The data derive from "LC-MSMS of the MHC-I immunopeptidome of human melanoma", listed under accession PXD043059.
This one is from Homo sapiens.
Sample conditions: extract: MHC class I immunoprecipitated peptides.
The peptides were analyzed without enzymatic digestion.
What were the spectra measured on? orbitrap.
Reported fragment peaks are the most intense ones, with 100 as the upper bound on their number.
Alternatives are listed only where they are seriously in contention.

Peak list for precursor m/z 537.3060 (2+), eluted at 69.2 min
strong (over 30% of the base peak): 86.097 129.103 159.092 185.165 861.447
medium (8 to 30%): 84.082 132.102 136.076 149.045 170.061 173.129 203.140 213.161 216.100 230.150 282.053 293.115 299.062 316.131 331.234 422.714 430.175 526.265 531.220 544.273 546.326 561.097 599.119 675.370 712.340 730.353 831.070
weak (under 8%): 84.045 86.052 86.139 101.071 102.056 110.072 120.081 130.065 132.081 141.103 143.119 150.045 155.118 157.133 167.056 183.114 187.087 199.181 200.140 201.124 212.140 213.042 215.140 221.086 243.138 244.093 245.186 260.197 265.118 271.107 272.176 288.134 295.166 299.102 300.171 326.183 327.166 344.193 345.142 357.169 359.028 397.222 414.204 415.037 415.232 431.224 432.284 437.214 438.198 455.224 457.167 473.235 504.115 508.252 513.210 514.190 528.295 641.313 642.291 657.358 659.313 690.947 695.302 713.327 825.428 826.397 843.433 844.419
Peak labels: 132.102 y1 +L; 203.140 y2 +A; 331.234 y3 +K; 432.284 y4 +T; 546.326 y5 +N; 675.370 y6 +E; 861.447 y7 +W; 431.224 y7 2+; 213.161 b2 +VL; 657.358 y6-H2O; 843.433 y7-H2O; 844.419 y7-NH3; 422.714 y7-NH3 2+; 185.165 a2; 528.295 precursor-H2O 2+; 200.140 internal KA; 212.140 internal TK-H2O; 216.100 internal NT; 230.150 internal TK; 244.093 internal EN; 272.176 internal LW-CO; 288.134 internal WE-CO; 300.171 internal LW; 316.131 internal WE; 326.183 internal NTK-H2O; 344.193 internal NTK; 345.142 internal ENT; 415.232 internal NTKA; 430.175 internal WEN; 473.235 internal ENTK; 531.220 internal WENT; 84.045 imm E-H2O; 84.082 imm K-NH3; 86.097 imm L/I; 102.056 imm E; 159.092 imm W
Plausible peptides:
* VLWENTKAL (prob. 99%)
Theoretical neutral mass: 1072.5917 Da
Bond coverage: 7 of 8
Species: Homo sapiens
Observed mass: 1072.597 Da
Residues the ladder does not order: V1-L2